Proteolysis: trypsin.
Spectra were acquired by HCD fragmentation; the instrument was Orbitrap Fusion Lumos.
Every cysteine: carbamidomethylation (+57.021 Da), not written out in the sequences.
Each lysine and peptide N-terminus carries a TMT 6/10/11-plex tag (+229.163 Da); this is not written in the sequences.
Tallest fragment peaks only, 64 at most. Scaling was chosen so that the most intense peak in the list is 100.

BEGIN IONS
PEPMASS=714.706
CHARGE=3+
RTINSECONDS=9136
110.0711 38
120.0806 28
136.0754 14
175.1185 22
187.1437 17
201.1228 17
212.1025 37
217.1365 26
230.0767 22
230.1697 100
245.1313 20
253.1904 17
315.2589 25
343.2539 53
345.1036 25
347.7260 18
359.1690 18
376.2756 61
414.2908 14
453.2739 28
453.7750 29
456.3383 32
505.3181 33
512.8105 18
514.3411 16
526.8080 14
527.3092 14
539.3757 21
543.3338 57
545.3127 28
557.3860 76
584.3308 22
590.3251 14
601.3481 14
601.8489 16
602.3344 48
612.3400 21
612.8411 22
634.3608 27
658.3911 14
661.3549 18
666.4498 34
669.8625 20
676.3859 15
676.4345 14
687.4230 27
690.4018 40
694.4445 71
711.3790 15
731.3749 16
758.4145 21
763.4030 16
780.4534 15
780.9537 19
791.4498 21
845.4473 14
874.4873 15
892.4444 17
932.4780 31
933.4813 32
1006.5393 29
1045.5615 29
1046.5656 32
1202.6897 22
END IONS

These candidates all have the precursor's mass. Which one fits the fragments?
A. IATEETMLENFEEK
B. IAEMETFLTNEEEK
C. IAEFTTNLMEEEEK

Best fit: C
Matched b and y fragment ions: 6 for A, 7 for B and 11 for C.

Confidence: confident, 99%
Peaks accounted for: 120.08 -> imm(F), 230.17 -> tag ion, 315.26 -> a(1), 343.25 -> b(1), 376.28 -> y(1), 414.29 -> b(2), 505.32 -> y(2), 543.33 -> b(3), 634.36 -> y(3), 690.40 -> b(4), 763.40 -> y(4), 791.45 -> b(5), 874.49 -> b(6)-H2O, 892.44 -> y(5), 1006.54 -> b(7)